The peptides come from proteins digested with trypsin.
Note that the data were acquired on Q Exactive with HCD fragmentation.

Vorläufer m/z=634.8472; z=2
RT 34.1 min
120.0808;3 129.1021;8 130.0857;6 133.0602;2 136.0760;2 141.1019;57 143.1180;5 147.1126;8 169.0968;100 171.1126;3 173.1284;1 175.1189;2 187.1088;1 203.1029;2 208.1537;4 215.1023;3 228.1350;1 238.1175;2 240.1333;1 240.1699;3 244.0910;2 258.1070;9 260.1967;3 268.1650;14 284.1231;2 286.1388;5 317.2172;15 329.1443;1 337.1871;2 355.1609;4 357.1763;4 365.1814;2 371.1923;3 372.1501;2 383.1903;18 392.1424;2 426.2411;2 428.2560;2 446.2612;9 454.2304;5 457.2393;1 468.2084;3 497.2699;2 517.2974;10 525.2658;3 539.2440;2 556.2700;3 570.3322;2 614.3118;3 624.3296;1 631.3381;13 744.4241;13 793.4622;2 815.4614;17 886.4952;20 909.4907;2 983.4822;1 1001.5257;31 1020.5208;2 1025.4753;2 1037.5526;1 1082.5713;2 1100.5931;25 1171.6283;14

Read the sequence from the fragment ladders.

Neutral precursor mass: 1267.680 Da, from m/z 634.8472 at charge 2+.

y ions in order from the C-terminus, measured from water plus a proton (19.018):
y1 147.1126: +128.0948 = K
y2 260.1967: +113.0841 = L/I
y3 317.2172: +57.0205 = G
y4 446.2612: +129.0440 = E
y5 517.2974: +71.0362 = A
y6 631.3381: +114.0407 = N
y7 744.4241: +113.0860 = L/I
y8 815.4614: +71.0373 = A
y9 886.4952: +71.0338 = A
y10 1001.5257: +115.0305 = D
y11 1100.5931: +99.0674 = V
y12 1171.6283: +71.0352 = A
Beyond the last y ion, up to the whole peptide (MH+): 97.06 = P

b ions, from the N-terminus, starting at a proton (1.007):
b2 169.0968: +168.0895 = a gap that could be A + P
b3 268.1650: +99.0682 = V
b4 383.1903: +115.0253 = D
b5 454.2304: +71.0401 = A
b6 525.2658: +71.0354 = A

Peptide: PAVDAALNAEGLK | calculated mass: 1267.677 Da. The masses do not tell L from I, so that choice is not read from the ladders.

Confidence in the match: 0.99
Annotated peaks: 147.1126 = y1 +K; 260.1967 = y2 +L; 317.2172 = y3 +G; 446.2612 = y4 +E; 517.2974 = y5 +A; 631.3381 = y6 +N; 744.4241 = y7 +L; 815.4614 = y8 +A; 886.4952 = y9 +A; 1001.5257 = y10 +D; 1100.5931 = y11 +V; 1171.6283 = y12 +A; 169.0968 = b2 +PA; 268.1650 = b3 +V; 383.1903 = b4 +D; 454.2304 = b5 +A; 525.2658 = b6 +A; 129.1021 = y1-H2O; 130.0857 = y1-NH3; 614.3118 = y6-NH3; 365.1814 = b4-H2O; 141.1019 = a2; 240.1699 = a3; 497.2699 = a6; 143.1180 = int. AV-CO; 171.1126 = int. AV; 187.1088 = int. VD-CO; 215.1023 = int. VD; 228.1350 = int. LN; 258.1070 = int. DAA; 286.1388 = int. AVD; 357.1763 = int. AVDA; 371.1923 = int. DAAL; 372.1501 = int. NAEG